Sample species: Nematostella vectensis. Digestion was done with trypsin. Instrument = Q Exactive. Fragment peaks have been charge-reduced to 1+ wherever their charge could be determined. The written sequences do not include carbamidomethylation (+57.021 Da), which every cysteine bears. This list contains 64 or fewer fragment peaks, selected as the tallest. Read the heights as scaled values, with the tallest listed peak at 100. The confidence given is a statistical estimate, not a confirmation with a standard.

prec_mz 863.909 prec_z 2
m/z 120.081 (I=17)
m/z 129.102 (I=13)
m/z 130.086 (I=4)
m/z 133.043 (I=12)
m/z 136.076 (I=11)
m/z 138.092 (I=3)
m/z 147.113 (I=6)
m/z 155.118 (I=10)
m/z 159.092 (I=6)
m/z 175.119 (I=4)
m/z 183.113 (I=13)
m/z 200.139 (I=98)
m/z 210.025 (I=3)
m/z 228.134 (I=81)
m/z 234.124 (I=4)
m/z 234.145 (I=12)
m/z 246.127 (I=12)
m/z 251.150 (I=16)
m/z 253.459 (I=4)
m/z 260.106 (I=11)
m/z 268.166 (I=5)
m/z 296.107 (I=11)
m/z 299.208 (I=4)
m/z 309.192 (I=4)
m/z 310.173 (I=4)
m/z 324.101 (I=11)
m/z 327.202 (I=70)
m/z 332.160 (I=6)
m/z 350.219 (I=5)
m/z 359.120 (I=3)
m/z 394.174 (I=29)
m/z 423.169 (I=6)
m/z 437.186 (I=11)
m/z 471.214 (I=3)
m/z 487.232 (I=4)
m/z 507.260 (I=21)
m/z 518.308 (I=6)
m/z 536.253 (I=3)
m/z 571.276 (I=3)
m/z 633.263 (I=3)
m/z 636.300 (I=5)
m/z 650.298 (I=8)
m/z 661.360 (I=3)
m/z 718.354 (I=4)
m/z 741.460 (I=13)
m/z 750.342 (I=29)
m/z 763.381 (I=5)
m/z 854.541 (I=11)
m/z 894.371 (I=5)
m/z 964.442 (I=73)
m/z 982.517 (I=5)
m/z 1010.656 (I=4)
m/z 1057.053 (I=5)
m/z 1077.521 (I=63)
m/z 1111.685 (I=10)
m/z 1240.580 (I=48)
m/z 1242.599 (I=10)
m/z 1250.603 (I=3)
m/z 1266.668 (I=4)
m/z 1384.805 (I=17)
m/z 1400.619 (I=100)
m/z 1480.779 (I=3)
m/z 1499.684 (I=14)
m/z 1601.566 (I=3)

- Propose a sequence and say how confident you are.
  NLVCYLVDNELCSK 0.99

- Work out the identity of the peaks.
  147.113 y1 | 234.145 y2 | 394.174 y3 | 507.260 y4 | 636.300 y5 | 750.342 y6 | 964.442 y8 | 1077.521 y9 | 1240.580 y10 | 1400.619 y11 | 1499.684 y12 | 228.134 b2 | 327.202 b3 | 487.232 b4 | 650.298 b5 | 763.381 b6 | 129.102 y1-H2O | 130.086 y1-NH3 | 309.192 b3-H2O | 310.173 b3-NH3 | 633.263 b5-NH3 | 200.139 a2 | 299.208 a3 | 260.106 int VC | 296.107 int CY-CO | 324.101 int CY | 359.120 int DNE | 423.169 int VCY | 437.186 int CYL | 536.253 int LVCY | 133.043 imm(C(cam)) | 136.076 imm(Y)

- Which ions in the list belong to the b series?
  b2, b3, b4, b5 and b6.